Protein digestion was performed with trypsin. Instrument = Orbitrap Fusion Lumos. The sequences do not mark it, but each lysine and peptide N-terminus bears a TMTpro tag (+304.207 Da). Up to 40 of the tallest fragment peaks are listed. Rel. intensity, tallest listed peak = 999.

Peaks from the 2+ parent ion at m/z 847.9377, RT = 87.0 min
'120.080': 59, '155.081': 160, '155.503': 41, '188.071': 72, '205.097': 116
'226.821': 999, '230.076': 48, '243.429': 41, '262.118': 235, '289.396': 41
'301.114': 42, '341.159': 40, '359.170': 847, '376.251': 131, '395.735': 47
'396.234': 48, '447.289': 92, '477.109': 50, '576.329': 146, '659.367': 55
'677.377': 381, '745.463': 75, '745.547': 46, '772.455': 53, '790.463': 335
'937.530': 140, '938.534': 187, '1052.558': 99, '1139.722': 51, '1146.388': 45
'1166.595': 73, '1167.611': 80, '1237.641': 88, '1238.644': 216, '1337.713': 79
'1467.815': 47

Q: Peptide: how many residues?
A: 14 residues long.

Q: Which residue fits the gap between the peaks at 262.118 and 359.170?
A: The difference is 97.052, which corresponds to proline (P), residue mass 97.053.

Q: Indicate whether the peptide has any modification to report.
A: Yes, as follows: deamidation on N7.

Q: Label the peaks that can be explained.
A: 205.10 is y1 +W, 262.12 is y2 +G, 359.17 is y3 +P, 376.25 is b1 +A, 447.29 is b2 +A, 576.33 is b3 +E, 677.38 is b4 +T, 790.46 is b5 +I, 937.53 is b6 +F, 1052.56 is b7 +N(deam), 1166.60 is b9 +GG, 1237.64 is b10 +A, 341.16 is y3-H2O, 659.37 is b4-H2O, 772.46 is b5-H2O, 155.08 is internal-PG, 230.08 is internal-N(deam)GG, 301.11 is internal-N(deam)GGA, 120.08 is imm. F

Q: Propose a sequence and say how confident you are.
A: AAETIFN(deam)GGAVPGW [high]

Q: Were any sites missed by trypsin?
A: Missed sites: 0.

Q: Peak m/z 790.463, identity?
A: m/z 790.463 is due to b5, that is, the first 5 residues (AAETI), charge 1+.